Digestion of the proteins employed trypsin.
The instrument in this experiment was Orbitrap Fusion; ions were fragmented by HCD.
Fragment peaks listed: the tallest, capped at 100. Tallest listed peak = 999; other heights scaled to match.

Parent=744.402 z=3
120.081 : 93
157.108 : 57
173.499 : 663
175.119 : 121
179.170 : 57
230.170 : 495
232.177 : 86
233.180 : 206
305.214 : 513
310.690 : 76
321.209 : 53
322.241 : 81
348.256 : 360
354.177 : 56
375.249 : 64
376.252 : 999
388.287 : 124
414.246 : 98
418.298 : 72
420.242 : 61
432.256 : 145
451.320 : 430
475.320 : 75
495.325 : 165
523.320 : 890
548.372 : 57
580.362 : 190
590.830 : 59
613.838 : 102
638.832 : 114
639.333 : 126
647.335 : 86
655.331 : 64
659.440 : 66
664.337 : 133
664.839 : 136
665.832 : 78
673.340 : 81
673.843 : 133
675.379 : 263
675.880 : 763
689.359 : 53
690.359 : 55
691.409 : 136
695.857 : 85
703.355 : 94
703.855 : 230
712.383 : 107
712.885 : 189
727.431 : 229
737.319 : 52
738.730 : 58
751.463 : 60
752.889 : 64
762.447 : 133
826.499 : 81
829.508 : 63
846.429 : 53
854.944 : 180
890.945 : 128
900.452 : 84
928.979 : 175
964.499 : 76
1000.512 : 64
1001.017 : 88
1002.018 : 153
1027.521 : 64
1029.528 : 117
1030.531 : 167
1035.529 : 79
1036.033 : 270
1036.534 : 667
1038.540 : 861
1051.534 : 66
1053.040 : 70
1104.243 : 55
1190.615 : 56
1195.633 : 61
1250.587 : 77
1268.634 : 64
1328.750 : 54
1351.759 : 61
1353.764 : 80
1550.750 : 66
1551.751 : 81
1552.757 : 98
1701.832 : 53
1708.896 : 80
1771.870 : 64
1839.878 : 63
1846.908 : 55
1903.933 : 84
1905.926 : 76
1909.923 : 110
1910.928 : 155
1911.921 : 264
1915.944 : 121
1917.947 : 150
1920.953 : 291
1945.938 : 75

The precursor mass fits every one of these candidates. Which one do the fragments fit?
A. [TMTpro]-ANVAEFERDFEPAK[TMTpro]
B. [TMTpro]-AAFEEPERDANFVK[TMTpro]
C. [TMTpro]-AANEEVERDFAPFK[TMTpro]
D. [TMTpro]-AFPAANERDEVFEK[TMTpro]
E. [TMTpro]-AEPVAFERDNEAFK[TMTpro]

Option D: [TMTpro]-AFPAANERDEVFEK[TMTpro].

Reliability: 0.99
Identified fragments: immonium F at 120.081, tag ion at 305.214, a1 at 348.256, int. PAAN at 354.177, b1 at 376.252, y1 at 451.320, a2 at 495.325, b2 at 523.320, y2 at 580.362, y7^2 at 613.838, b9^2 at 638.832, b9^2 M+1 at 639.333, b4 at 691.409, b10^2 at 703.355, y3 at 727.431, prec-NH3^3 at 738.730, b11^2 at 752.889, b5 at 762.447, y4 at 826.499, y12-NH3^2 at 846.429, y12^2 at 854.944, b13^2 at 890.945, y12 at 1708.896